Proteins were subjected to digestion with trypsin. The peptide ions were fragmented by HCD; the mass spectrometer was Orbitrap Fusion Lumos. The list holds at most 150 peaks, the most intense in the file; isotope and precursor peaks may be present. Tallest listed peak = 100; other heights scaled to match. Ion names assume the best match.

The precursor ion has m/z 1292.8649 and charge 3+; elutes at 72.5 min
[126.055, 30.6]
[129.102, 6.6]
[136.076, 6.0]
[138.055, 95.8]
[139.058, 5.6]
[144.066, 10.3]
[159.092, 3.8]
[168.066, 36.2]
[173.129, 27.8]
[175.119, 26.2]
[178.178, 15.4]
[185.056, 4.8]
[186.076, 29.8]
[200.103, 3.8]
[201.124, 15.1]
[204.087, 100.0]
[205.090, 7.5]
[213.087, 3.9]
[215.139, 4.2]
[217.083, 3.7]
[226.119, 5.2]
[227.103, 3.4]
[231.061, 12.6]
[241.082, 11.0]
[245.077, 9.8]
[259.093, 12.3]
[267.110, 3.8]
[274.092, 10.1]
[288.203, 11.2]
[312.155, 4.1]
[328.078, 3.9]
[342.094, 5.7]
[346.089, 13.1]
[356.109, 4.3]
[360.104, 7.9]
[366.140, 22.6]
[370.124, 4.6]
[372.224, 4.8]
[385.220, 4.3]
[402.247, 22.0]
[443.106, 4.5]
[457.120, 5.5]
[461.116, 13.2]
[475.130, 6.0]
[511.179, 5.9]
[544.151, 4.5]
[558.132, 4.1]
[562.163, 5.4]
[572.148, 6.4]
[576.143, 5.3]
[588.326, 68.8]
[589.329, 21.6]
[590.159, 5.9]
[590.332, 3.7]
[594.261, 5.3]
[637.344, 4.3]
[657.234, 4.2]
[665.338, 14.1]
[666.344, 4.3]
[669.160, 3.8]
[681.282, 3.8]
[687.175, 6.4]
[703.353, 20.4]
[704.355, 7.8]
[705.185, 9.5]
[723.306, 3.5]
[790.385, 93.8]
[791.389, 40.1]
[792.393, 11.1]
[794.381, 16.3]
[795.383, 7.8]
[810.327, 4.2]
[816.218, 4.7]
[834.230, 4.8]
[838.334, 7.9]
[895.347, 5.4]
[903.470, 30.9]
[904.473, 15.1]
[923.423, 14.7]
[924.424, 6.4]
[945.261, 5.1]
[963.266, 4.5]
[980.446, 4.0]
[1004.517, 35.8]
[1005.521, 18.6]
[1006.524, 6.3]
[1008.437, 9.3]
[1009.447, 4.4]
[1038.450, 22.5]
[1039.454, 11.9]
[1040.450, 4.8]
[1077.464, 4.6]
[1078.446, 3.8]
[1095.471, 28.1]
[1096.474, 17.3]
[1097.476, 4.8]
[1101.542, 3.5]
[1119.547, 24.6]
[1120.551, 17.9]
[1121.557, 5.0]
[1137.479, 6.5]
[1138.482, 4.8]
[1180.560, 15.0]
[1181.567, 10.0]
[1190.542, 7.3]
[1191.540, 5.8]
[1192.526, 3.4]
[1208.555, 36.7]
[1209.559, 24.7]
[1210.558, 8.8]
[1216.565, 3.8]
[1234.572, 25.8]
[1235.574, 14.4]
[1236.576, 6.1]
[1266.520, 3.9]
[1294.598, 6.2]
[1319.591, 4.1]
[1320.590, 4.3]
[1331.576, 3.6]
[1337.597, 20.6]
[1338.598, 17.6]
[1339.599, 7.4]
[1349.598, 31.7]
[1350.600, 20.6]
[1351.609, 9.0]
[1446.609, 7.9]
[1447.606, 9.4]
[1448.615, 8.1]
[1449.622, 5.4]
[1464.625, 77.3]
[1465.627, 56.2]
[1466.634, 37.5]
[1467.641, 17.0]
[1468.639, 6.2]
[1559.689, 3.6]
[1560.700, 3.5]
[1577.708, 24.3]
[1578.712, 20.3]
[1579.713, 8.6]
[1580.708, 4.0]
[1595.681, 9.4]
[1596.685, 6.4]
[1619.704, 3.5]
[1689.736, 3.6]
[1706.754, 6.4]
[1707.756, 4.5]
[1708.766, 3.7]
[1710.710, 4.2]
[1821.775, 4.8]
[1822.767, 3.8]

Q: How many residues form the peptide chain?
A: 33 residues long.

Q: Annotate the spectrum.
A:
y1 +R	175.119
y2 +L	288.203
y3 +N	402.247
y4 +W	588.326
y5 +D	703.353
y6 +S	790.385
y7 +I	903.470
y8 +T	1004.517
y9 +D	1119.547
y10 +D	1234.572
y11 +D	1349.598
y12 +D	1464.625
y13 +I	1577.708
y14 +E	1706.754
y15 +D	1821.775
b2 +TV	201.124
b6	665.338
b7 +E	794.381
b8 +E	923.423
b9 +D	1038.450
b10 +G	1095.471
b11 +I	1208.555
b12 +E	1337.597
b14 +EE	1595.681
b15 +D	1710.710
y3-NH3	385.220
y9-H2O	1101.542
y10-H2O	1216.565
y11-H2O	1331.576
y12-H2O	1446.609
y12-NH3	1447.606
y13-H2O	1559.689
b10-H2O	1077.464
b10-NH3	1078.446
b11-H2O	1190.542
b12-H2O	1319.591
a2	173.129
a6	637.344
a11	1180.560
internal-AQ	200.103
internal-TI	215.139
internal-DT	217.083
internal-DD	231.061
internal-EE-H2O	241.082
internal-ED	245.077
internal-EE	259.093
internal-HE	267.110
internal-EDD-H2O	342.094
internal-DDD	346.089
internal-EDD	360.104
internal-DDDD	461.116
internal-EDDD	475.130
internal-HEED	511.179
imm(W)	159.092
y4 isotope	589.329
y4 2nd isotope	590.332
b6 isotope	666.344
y5 isotope	704.355
y6 isotope	791.389
y6 2nd isotope	792.393
b7 isotope	795.383
y7 isotope	904.473
b8 isotope	924.424
y8 isotope	1005.521
y8 2nd isotope	1006.524
b9 isotope	1039.454
b9 2nd isotope	1040.450
b10 isotope	1096.474
b10 2nd isotope	1097.476
y9 isotope	1120.551
y9 2nd isotope	1121.557
a11 isotope	1181.567
b11-H2O isotope	1191.540
b11 isotope	1209.559
b11 2nd isotope	1210.558
y10 isotope	1235.574
y10 2nd isotope	1236.576
b12-H2O isotope	1320.590
b12 isotope	1338.598
b12 2nd isotope	1339.599
y11 isotope	1350.600
y11 2nd isotope	1351.609
y12-NH3 isotope	1448.615
y12-NH3 2nd isotope	1449.622
y12 isotope	1465.627
y12 2nd isotope	1466.634
y12 3rd isotope	1467.641
y13-H2O isotope	1560.700
y13 isotope	1578.712
y13 2nd isotope	1579.713
y13 3rd isotope	1580.708
b14 isotope	1596.685
y14 isotope	1707.756
y14 2nd isotope	1708.766
y15 isotope	1822.767

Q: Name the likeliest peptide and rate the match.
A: TVAQQHEEDGIEEEDDDDDEIDDDDTISDWNLR
Estimated confidence: 99%